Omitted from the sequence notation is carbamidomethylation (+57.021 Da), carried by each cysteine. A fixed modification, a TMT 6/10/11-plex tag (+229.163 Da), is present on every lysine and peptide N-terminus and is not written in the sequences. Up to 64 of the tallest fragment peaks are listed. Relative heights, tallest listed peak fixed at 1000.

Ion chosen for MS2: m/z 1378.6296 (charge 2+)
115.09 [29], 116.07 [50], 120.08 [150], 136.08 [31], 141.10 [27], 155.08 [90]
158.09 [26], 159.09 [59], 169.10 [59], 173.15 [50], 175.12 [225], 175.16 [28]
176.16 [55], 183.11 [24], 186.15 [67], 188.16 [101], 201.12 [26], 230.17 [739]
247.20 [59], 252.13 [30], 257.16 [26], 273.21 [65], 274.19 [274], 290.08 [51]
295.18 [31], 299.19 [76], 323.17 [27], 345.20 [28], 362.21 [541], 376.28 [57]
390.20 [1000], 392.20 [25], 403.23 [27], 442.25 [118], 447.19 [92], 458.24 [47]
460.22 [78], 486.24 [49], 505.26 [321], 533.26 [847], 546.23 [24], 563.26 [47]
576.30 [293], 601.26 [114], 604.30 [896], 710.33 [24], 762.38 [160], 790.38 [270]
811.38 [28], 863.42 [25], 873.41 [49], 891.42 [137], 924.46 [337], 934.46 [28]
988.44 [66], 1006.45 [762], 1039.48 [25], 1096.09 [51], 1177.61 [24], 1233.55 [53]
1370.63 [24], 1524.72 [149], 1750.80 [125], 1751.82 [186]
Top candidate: CE(+14.02)AWTDPEPGPAYDLTFCEVR [very likely]
Modifications: methylation on E2; Calculated monoisotopic mass: 2755.2461 Da; Error: -0.5 ppm; Intensity explained: 88%; Protein: Myomesin 2 (Myom2, Q14BI5); Location: 805-825; Observed mass: 2755.245 Da; Stretches of unproven order: P7-E8, P9-Y13
Assignments: {"y1": 175.12, "y2": 274.19, "y3": 403.23, "y4": 563.26, "y5": 710.33, "y6": 811.38, "y7": 924.46, "y8": 1039.48, "y13": 1524.72, "y15": 1750.80, "b1": 390.20, "b2": 533.26, "b3": 604.30, "b4": 790.38, "b5": 891.42, "b6": 1006.45, "y1-NH3": 158.09, "y2-NH3": 257.16, "y4-NH3": 546.23, "b5-H2O": 873.41, "b6-H2O": 988.44, "a1": 362.21, "a2": 505.26, "a3": 576.30, "a4": 762.38, "a5": 863.42, "int. PA-CO": 141.10, "int. PG": 155.08, "int. PA": 169.10, "int. PGP": 252.13, "int. CE": 290.08, "int. PGPA": 323.17, "int. PAYD": 447.19, "int. PGPAY": 486.24, "int. PGPAYD": 601.26, "Imm-F": 120.08, "Imm-Y": 136.08, "Imm-W": 159.09, "cleaved tag": 230.17, "y15 13C": 1751.82}

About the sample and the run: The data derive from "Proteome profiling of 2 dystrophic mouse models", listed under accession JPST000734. The sample material stems from Mus musculus. Conditions of this sample: strain: C57BL/6 background; material: tibialis anterior muscle; health: mixed: healthy and Duchenne muscular dystrophy models; multiplexed genotypes: wild type, mdx, mdx52 (3 mice each); fraction: IEF fraction 09. Enzymatic digestion was performed using trypsin. Instrument = Q Exactive; fragmentation = HCD.